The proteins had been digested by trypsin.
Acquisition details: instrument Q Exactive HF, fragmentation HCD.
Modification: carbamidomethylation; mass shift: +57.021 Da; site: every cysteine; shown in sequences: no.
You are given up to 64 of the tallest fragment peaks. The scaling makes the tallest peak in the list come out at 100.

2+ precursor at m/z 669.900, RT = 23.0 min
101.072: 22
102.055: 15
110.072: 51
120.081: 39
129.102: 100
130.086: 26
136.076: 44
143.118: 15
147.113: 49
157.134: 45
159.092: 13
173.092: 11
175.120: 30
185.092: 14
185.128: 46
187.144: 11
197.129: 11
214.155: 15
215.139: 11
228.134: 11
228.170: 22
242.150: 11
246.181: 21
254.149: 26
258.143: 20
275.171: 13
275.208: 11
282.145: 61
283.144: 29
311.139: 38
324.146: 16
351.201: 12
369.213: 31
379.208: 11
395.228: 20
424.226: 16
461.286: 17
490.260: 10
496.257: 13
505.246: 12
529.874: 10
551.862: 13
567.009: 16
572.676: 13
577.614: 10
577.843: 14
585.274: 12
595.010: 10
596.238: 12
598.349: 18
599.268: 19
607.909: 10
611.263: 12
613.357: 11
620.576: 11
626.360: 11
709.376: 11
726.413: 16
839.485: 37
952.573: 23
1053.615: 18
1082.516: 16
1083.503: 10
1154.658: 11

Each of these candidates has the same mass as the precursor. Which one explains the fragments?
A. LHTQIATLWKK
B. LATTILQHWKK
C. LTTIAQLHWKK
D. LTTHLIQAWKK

Pick B, LATTILQHWKK.

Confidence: 0.99
Fragment matches: Q immonium 101.072, H immonium 110.072, y1-H2O 129.102, y1-NH3 130.086, y1 147.113, a2 157.134, W immonium 159.092, b2 185.128, y2 275.208, b4-H2O 369.213, internal LQH 379.208, y3 461.286, y9++ 577.843, y4 598.349, y10++ 613.357, y5-NH3 709.376, y5 726.413, y6 839.485, y7 952.573, y8 1053.615, y9 1154.658